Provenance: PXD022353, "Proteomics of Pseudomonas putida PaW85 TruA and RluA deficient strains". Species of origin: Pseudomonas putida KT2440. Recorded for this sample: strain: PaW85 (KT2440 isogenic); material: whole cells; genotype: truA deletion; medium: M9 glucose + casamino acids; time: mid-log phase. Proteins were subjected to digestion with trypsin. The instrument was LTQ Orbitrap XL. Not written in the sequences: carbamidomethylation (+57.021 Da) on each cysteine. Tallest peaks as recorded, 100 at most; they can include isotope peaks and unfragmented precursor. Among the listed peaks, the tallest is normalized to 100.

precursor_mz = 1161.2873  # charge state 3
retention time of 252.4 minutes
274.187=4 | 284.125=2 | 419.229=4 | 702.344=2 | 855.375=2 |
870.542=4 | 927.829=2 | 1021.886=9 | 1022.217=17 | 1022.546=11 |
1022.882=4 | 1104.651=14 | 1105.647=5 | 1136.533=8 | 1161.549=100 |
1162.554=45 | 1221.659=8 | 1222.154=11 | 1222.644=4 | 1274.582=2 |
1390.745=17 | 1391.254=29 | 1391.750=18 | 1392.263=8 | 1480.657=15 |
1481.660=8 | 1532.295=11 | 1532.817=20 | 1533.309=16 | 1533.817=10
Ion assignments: internal PGE 284.125, b(4) 419.229, b(7) 702.344, y(8) 870.542, y(10) 1104.651, y(10) 13C 1105.647, y(23)^2 1221.659, y(23)^2 13C 1222.154, y(27)^2 1390.745, y(27)^2 13C 1391.254, y(27)^2 13C2 1391.750, y(27)^2 13C3 1392.263
Peptide call: FAVTPGEPAGIGPDLCLLLAADAQPHPLIAITSR
Confidence: uncertain, 60%
Lower-ranked matches: anything else - uncertain, 40%